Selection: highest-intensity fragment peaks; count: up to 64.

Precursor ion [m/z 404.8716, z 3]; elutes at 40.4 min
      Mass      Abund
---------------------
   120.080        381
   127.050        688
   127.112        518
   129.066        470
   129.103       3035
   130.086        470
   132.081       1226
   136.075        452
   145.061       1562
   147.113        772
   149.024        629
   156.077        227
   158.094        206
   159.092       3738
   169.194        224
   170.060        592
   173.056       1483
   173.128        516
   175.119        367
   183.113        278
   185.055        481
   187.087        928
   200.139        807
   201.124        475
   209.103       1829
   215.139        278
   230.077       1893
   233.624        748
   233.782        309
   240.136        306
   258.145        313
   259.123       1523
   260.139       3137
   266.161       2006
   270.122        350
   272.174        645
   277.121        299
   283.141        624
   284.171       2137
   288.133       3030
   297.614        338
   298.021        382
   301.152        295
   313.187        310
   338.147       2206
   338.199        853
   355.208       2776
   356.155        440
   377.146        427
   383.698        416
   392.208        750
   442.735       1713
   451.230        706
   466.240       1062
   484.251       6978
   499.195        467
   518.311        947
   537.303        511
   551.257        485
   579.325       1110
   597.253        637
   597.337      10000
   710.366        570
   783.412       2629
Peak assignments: y1 = 147.113, y2 = 284.171, y3 = 355.208, y4 = 484.251, y5 = 597.337, y6 = 783.412, y6^2 = 392.208, y7^2 = 442.735, b2 = 173.056, b3 = 230.077, y1-H2O = 129.103, y1-NH3 = 130.086, y2-H2O = 266.161, y4-H2O = 466.240, y4-H2O^2 = 233.624, y5-H2O = 579.325, y6-NH3^2 = 383.698, a2 = 145.061, internal VT-CO = 173.128, internal VT-H2O = 183.113, internal VT = 201.124, internal AH = 209.103, internal GVT-H2O = 240.136, internal GVT = 258.145, internal TW-CO = 260.139, internal TW-H2O = 270.122, internal TW = 288.133, internal EAH = 338.147, internal IEAH = 451.230, Imm-W = 159.092
Putative peptide: DGGVTWIEAHK 0.99
Modifications: none
Calculated mass: 1211.5935 Da
Precursor mass error: -0.4 ppm
Explained intensity: 76%
Bond coverage: 9 of 10
From protein: Sortilin (PF3D7_1451800, Q8IKV8)
Location: 538-548

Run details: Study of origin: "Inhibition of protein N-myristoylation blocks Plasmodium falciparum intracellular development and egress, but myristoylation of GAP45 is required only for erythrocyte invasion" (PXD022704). The sample is from Plasmodium falciparum 3D7. Proteins were proteolysed with trypsin. The mass spectrometer was Q Exactive.